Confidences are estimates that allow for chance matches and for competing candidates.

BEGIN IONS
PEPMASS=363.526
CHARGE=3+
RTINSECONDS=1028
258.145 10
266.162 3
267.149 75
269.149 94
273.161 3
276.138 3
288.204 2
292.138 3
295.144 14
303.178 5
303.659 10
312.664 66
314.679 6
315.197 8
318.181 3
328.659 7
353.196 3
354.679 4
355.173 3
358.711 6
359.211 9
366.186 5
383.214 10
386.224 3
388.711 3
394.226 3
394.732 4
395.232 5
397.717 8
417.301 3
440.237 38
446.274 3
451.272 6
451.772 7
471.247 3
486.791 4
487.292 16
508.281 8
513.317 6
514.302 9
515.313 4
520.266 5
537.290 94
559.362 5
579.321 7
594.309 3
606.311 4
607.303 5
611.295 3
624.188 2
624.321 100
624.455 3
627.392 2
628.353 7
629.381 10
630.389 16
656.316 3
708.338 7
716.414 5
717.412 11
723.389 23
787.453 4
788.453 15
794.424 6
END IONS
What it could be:
- FFAVSPGHAR (very high, 99%)
Calculated monoisotopic mass: 1087.5563 Da
Backbone bonds with an ion: 7 of 9
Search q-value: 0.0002
Protein: Acetyltransferase, GNAT family (MXAN_1079, Q1DDD4)
Residues: 215-224
Termini: one end was not made by the enzyme
Stretches of unproven order: H8-R10
Peak identities: 258.145: internal-AVS, 267.149: a2, 269.149: y5²⁺, 292.138: internal-PGH, 295.144: b2, 303.659: y6-H2O²⁺, 312.664: y6²⁺, 318.181: internal-FAV, 353.196: y7-H2O²⁺, 383.214: y3, 388.711: y8-H2O²⁺, 397.717: y8²⁺, 440.237: y4, 471.247: y9²⁺, 520.266: y5-NH3, 537.290: y5, 606.311: y6-H2O, 624.321: y6, 723.389: y7, 794.424: y8

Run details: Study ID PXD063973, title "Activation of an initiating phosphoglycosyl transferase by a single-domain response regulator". Source organism: Myxococcus xanthus DK 1622. Cells grown exponentially in 1% CTT broth; whole-cell SLS lysis, trypsin digest and DIA, or biotin labelling, streptavidin pull-down and on-bead digest with DDA; nanoLC C18, Orbitrap Exploris 480, HCD. Conditions of this sample: strain: DK1622 background; material: cells. Protease used: trypsin. Data were collected with HCD fragmentation on Orbitrap Exploris 480.